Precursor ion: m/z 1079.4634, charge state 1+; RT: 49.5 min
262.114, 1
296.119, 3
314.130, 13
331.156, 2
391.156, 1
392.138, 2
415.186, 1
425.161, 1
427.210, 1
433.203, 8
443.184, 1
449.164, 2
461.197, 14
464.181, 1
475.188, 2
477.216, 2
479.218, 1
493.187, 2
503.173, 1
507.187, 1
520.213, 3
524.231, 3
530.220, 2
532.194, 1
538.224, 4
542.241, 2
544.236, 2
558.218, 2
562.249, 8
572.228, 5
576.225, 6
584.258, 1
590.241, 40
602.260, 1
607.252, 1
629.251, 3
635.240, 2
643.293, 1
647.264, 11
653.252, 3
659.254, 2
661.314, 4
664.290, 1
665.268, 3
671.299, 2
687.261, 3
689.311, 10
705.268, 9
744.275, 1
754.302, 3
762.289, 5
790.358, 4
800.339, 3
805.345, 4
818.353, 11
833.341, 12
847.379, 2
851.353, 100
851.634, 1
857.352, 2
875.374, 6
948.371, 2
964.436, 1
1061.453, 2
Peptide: DIPTDFEGW
Assignment confidence: 99%
Theoretical neutral mass: 1078.4607 Da
Error: -4.3 ppm
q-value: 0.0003
Source protein: Sphingolipid delta(4)-desaturase DES1 (DEGS1, O15121)
Taxon: Homo sapiens
Measured neutral mass: 1078.456 Da
Fragment annotation: 262.114 = y2, 296.119 = PTD-H2O internal, 314.130 = PTD internal, 391.156 = y3, 392.138 = DFE internal, 427.210 = b4, 449.164 = DFEG internal, 461.197 = PTDF internal, 493.187 = TDFE internal, 520.213 = y4-H2O, 524.231 = b5-H2O, 538.224 = y4, 542.241 = b5, 590.241 = PTDFE internal, 635.240 = y5-H2O, 647.264 = PTDFEG internal, 653.252 = y5, 661.314 = a6, 671.299 = b6-H2O, 689.311 = b6, 754.302 = y6, 790.358 = a7, 800.339 = b7-H2O, 818.353 = b7, 833.341 = y7-H2O, 847.379 = a8, 851.353 = y7, 857.352 = b8-H2O, 875.374 = b8, 964.436 = y8, 1061.453 = parent-H2O

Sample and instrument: The specimen is from Homo sapiens. Sample conditions: material: pleural effusion cells; clinical group: epithelioid malignant pleural mesothelioma; extract: HLA class I peptides (W6/32 immunoprecipitation). Digestion enzyme: none used. Spectra from Bruker Daltonics timsTOF series.